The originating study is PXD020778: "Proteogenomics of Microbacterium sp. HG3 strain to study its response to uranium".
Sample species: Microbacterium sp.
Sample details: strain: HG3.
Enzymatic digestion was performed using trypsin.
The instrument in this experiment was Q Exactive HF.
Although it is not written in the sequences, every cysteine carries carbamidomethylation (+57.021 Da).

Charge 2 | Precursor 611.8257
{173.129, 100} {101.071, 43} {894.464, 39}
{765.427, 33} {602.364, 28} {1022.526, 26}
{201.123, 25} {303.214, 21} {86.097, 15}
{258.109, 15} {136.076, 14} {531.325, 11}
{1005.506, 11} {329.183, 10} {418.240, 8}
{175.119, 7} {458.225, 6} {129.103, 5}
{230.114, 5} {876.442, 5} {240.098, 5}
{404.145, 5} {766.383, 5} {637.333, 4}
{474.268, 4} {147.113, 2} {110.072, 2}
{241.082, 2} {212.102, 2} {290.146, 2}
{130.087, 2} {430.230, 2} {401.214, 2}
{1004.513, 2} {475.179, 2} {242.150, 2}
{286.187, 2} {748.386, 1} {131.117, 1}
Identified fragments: 173.129 -> a2, 101.071 -> imm(Q), 894.464 -> y7, 765.427 -> y6, 602.364 -> y5, 1022.526 -> y8, 201.123 -> b2, 303.214 -> y2, 86.097 -> imm(L/I), 258.109 -> internal-QE, 136.076 -> imm(Y), 531.325 -> y4, 1005.506 -> y8-NH3, 329.183 -> b3, 418.240 -> y3, 458.225 -> b4, 129.103 -> y1-H2O, 230.114 -> internal-QE-CO, 240.098 -> internal-QE-H2O, 147.113 -> y1, 130.087 -> y1-NH3, 430.230 -> a4, 401.214 -> y3-NH3, 1004.513 -> y8-H2O, 242.150 -> internal-LQ, 286.187 -> y2-NH3
First choice: SLQEYALDRK, very high, 99%
Modified residues: none; Elemental formula: C53H87N15O18; Theoretical neutral mass: 1221.6354 Da; Error: +1.2 ppm; Matched intensity: 91%; Bonds covered: 8 of 9; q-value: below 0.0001; Protein match: Carbamoyl phosphate synthase large chain (carB, A0AAJ5VEA5); Measured neutral mass: 1221.637 Da